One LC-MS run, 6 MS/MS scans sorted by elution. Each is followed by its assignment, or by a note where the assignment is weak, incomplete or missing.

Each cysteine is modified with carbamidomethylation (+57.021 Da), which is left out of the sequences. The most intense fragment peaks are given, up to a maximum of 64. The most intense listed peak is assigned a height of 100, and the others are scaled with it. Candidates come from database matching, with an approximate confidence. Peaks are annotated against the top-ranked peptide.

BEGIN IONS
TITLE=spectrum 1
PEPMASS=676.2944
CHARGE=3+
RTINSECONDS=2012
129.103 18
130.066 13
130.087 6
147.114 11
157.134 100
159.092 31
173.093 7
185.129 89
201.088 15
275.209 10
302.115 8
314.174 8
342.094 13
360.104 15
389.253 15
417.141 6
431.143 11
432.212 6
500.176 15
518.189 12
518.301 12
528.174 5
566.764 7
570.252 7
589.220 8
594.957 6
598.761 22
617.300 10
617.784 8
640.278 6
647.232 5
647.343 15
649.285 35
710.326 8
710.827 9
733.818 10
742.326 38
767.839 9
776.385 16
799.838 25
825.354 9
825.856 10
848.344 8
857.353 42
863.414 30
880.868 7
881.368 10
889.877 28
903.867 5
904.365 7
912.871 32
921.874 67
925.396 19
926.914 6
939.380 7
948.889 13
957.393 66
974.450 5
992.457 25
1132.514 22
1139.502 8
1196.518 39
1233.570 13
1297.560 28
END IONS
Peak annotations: 147.114 y1 +K, 275.209 y2 +K, 389.253 y3 +N, 518.301 y4 +E, 647.343 y5 +E, 776.385 y6 +E, 863.414 y7 +S, 432.212 y7(2+), 992.457 y8 +E, 1139.502 y9 +M(+15.99), 570.252 y9(2+), 1196.518 y10 +G, 598.761 y10(2+), 1297.560 y11 +T, 649.285 y11(2+), 742.326 y12(2+) +W, 799.838 y13(2+) +D, 857.353 y14(2+) +D, 921.874 y15(2+) +E, 957.393 y16(2+) +A, 185.129 b2 +LA, 314.174 b3 +E, 129.103 y1-H2O, 130.087 y1-NH3, 974.450 y8-H2O, 1132.514 y10-CH4SO, 566.764 y10-CH4SO(2+), 1233.570 y11-CH4SO, 640.278 y11-H2O(2+), 710.326 y12-CH4SO(2+), 733.818 y12-NH3(2+), 767.839 y13-CH4SO(2+), 825.354 y14-CH4SO(2+), 848.344 y14-H2O(2+), 889.877 y15-CH4SO(2+), 912.871 y15-H2O(2+), 925.396 y16-CH4SO(2+), 948.889 y16-NH3(2+), 157.134 a2, 173.093 internal AE-CO, 201.088 internal AE, 302.115 internal DW, 342.094 internal EDD-H2O, 360.104 internal EDD, 417.141 internal DDW, 431.143 internal AEDD, 518.189 internal DDWT, 159.092 imm W, 710.827 y12-CH4SO(2+) isotope, 825.856 y14-CH4SO(2+) isotope
Rank 1: LAEDDWTGM(+15.99)ESEEENKK
Confidence in the match: very strong, 99%
Bond coverage: 16 of 16

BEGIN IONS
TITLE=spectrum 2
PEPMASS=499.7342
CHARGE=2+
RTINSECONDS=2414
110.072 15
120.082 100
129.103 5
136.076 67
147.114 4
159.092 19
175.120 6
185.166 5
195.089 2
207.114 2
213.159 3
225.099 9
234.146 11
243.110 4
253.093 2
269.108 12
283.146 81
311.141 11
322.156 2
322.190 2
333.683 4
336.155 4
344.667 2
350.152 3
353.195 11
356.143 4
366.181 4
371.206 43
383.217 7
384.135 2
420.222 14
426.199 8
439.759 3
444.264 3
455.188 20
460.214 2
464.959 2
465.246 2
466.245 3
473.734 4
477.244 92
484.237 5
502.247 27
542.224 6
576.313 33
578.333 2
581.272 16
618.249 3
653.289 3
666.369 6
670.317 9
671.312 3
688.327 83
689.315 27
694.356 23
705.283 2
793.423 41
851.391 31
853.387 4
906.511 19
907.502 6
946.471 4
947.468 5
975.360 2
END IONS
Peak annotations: 147.114 y1 +K, 234.146 y2 +S, 371.206 y3 +H, 502.247 y4 +M, 688.327 y5 +W, 344.667 y5(2+), 851.391 y6 +Y, 426.199 y6(2+), 311.141 b2 +FY, 129.103 y1-H2O, 353.195 y3-H2O, 484.237 y4-H2O, 670.317 y5-H2O, 336.155 y5-NH3(2+), 283.146 a2, 225.099 internal HS, 269.108 internal MH, 322.156 internal YW-CO, 350.152 internal YW, 356.143 internal MHS, 455.188 internal WMH, 542.224 internal WMHS, 618.249 internal YWMH, 110.072 imm H, 120.082 imm F, 136.076 imm Y, 159.092 imm W
Rank 1: FYWMHSK
Confidence in the match: very strong, 99%
Bond coverage: 6 of 6

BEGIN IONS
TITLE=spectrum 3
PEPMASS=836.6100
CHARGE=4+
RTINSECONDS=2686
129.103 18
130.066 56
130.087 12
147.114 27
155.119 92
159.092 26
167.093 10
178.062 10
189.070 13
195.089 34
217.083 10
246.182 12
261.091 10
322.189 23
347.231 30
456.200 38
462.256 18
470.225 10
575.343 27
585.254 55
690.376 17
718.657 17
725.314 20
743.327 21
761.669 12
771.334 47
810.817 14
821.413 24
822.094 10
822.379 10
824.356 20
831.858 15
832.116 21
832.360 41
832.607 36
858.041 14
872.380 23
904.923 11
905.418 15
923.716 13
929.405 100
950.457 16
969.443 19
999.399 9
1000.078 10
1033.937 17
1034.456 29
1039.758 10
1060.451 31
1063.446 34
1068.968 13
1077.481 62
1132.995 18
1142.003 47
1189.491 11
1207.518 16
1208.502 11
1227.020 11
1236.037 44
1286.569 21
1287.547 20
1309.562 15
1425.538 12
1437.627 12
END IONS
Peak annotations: 147.114 y1 +K, 246.182 y2 +V, 347.231 y3 +T, 462.256 y4 +D, 575.343 y5 +I, 690.376 y6 +D, 821.413 y7 +M, 950.457 y8 +E, 1309.562 y11 +DDE, 904.923 y15(2+), 969.443 y16(2+) +E, 1077.481 y18(2+) +SE, 718.657 y18(3+), 1142.003 y19(2+) +E, 761.669 y19(3+), 1207.518 y20(2+) +M, 1236.037 y21(2+) +G, 824.356 y21(3+), 1286.569 y22(2+) +T, 858.041 y22(3+), 1039.758 y26(3+), 1063.446 y27(3+) +A, 129.103 y1-H2O, 130.087 y1-NH3, 1068.968 y18-NH3(2+), 1132.995 y19-H2O(2+), 1227.020 y21-H2O(2+), 832.116 precursor-H2O(4+), 832.360 precursor-NH3(4+), 189.070 internal GM, 217.083 internal ES, 261.091 internal ME, 159.092 imm W, 832.607 precursor-NH3(4+) isotope, 905.418 y15(2+) isotope
Rank 1: (+42.01)-LAEDDWTGMESEEENKKDDEEMDIDTVK
Confidence in the match: very strong, 99%
Bond coverage: 18 of 27

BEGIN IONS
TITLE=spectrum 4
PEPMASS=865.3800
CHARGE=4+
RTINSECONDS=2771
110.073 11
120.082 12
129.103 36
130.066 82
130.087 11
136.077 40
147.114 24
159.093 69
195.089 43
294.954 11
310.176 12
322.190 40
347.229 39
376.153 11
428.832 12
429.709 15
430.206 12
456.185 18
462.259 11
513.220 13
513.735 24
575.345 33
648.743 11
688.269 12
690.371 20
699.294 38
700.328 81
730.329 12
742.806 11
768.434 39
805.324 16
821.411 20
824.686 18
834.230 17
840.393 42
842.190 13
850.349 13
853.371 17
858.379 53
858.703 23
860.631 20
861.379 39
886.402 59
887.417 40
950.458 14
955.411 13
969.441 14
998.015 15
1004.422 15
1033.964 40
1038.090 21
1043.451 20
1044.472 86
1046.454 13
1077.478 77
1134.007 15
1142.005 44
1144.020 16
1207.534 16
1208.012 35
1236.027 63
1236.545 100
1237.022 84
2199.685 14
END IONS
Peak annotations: 147.114 y1 +K, 347.229 y3 +TV, 462.259 y4 +D, 575.345 y5 +I, 690.371 y6 +D, 821.411 y7 +M, 950.458 y8 +E, 840.393 y14(2+), 969.441 y16(2+) +EE, 1033.964 y17(2+) +E, 1077.478 y18(2+) +S, 1142.005 y19(2+) +E, 1207.534 y20(2+) +M, 1236.027 y21(2+) +G, 700.328 b6, 886.402 b7 +W, 1044.472 b9 +TG, 129.103 y1-H2O, 130.087 y1-NH3, 513.735 b9-H2O(2+), 860.631 precursor-H2O(4+), 159.093 imm W
Rank 1: RLAEDDWTGMESEEENKKDDEEMDIDTVK at M+1
Confidence in the match: strong, 90%
Bond coverage: 16 of 28

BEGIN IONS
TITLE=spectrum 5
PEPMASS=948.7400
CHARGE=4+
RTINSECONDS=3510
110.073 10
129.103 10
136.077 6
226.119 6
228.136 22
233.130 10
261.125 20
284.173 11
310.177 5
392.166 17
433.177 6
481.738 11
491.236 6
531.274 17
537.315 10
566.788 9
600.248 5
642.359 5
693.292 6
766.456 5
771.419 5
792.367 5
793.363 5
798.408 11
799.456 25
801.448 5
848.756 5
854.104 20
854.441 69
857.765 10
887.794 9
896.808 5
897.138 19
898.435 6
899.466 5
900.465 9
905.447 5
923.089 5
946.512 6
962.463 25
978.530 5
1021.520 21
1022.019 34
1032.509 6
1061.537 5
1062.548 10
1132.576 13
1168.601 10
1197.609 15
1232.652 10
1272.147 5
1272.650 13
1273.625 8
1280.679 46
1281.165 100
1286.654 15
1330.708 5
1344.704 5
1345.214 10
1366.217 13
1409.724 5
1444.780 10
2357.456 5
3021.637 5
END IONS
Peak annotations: 284.173 y2 +HK, 898.435 y15(2+), 1168.601 y20(2+), 798.408 y21(3+) +G, 1281.165 y23(2+) +PA, 854.441 y23(3+), 1330.708 y24(2+) +V, 1366.217 y25(2+) +A, 261.125 b2 +PY, 392.166 b3 +M, 491.236 b4 +V, 693.292 b6 +SD, 792.367 b7 +V, 905.447 b8 +L, 962.463 b9 +G, 1061.537 b10 +V, 1132.576 b11 +A, 129.103 y1-H2O, 1272.147 y23-H2O(2+), 1272.650 y23-NH3(2+), 233.130 a2, 226.119 internal PAG, 228.136 internal GVA, 433.177 internal MVSD, 110.073 imm H, 136.077 imm Y, 793.363 b7 isotope
Rank 1: PYMVSDVLGVAVPAGPLTTKPDYAGHQLQ(+0.98)QIMEHK
Confidence in the match: very weak, 30%
Other candidates: PYMVSDVLGVAVPAGPLTTKPDYAGHQLQQ(+0.98)IMEHK, very weak, 30%; PYMVSDVLGVAVPAGPLTTKPDYAGHQ(+0.98)LQQIMEHK, very weak, 30%
The site of the modification is ambiguous.

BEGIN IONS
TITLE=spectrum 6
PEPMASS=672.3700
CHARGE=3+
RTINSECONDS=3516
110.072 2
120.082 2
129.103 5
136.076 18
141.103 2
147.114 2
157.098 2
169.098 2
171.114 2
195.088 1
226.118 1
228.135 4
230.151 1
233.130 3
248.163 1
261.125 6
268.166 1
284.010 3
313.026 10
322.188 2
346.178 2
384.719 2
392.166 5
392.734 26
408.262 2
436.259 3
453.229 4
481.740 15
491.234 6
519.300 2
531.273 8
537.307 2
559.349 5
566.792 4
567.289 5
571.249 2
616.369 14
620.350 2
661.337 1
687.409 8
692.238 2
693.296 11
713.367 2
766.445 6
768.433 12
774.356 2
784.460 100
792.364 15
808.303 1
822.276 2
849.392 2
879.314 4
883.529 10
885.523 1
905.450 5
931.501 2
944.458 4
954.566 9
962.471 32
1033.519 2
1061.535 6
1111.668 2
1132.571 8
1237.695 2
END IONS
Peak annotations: 147.114 y1 +K, 248.163 y2 +T, 559.349 y5 +PLT, 616.369 y6 +G, 687.409 y7 +A, 784.460 y8 +P, 392.734 y8(2+), 883.529 y9 +V, 954.566 y10 +A, 261.125 b2 +PY, 392.166 b3 +M, 491.234 b4 +V, 693.296 b6 +SD, 792.364 b7 +V, 905.450 b8 +L, 962.471 b9 +G, 1061.535 b10 +V, 1132.571 b11 +A, 129.103 y1-H2O, 230.151 y2-H2O, 766.445 y8-H2O, 774.356 b7-H2O, 944.458 b9-H2O, 233.130 a2, 141.103 internal PA-CO, 157.098 internal GV, 169.098 internal PA, 171.114 internal LG, 226.118 internal PAG, 228.135 internal GVA, 268.166 internal AVP, 436.259 internal PAGPL, 537.307 internal PAGPLT, 136.076 imm Y
Rank 1: PYMVSDVLGVAVPAGPLTTK
Confidence in the match: very strong, 99%
Bond coverage: 15 of 19

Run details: The specimen is from Homo sapiens. Enzyme used for proteolysis: trypsin. Fragmentation method: HCD.